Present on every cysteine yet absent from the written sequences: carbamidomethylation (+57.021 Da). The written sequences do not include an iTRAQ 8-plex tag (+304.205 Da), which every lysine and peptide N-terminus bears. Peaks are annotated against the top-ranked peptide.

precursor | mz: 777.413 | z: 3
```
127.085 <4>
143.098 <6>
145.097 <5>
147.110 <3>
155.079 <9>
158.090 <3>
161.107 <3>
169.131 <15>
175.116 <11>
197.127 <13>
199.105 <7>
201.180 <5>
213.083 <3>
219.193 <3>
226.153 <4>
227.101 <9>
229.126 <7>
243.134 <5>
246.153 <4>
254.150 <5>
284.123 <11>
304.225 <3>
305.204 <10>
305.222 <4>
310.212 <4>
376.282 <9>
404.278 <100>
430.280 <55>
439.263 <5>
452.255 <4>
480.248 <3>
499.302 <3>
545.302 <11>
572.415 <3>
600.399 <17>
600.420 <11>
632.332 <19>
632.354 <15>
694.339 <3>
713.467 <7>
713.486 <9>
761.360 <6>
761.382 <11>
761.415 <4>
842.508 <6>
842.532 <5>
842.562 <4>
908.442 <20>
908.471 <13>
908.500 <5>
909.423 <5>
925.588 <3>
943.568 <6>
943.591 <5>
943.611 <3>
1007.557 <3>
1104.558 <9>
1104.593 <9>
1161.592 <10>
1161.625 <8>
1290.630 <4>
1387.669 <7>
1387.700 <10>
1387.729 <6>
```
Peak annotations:
y1 +R	175.116
y2 +A	246.153
y4 +AI	430.280
y5 +N(+0.98)	545.302
y6 +S	632.332
y7 +E	761.382
y8 +F	908.442
y10 +PV	1104.558
y11 +G	1161.592
y12 +E	1290.630
y13 +P	1387.700
y13 2+	694.339
b1 +V	404.278
b3 +PV	600.399
b4 +L	713.486
b5 +E	842.532
b6 +T	943.568
y1-NH3	158.090
y2-NH3	229.126
a1	376.282
a3	572.415
PV-CO internal	169.131
PV internal	197.127
TP internal	199.105
PE internal	227.101
LE internal	243.134
GPV internal	254.150
PEG internal	284.123
PVL internal	310.212
Candidate: VPVLETPEGPVFESN(+0.98)AIAR
Conf.: very high, 98%
Other possibilities: nothing close
Modified residues: deamidation on N15
Theoretical neutral mass: 2329.2472 Da
Share of listed intensity explained: 67%
Backbone bonds with an ion: 15 of 18
Neutral mass: 2329.217 Da
Order not shown by the fragments: P2-V3, P10-V11, A16-I17

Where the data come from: organism=Arachis hypogaea. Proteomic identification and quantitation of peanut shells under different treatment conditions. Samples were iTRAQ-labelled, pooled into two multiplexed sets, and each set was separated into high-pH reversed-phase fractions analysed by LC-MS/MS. The sample: run type: fraction series; material: shell; extract: high-pH reversed-phase peptide fraction; itraq channels: mixed treatment conditions. The peptides come from proteins digested with trypsin. Measurements were performed with TripleTOF 5600 as the instrument.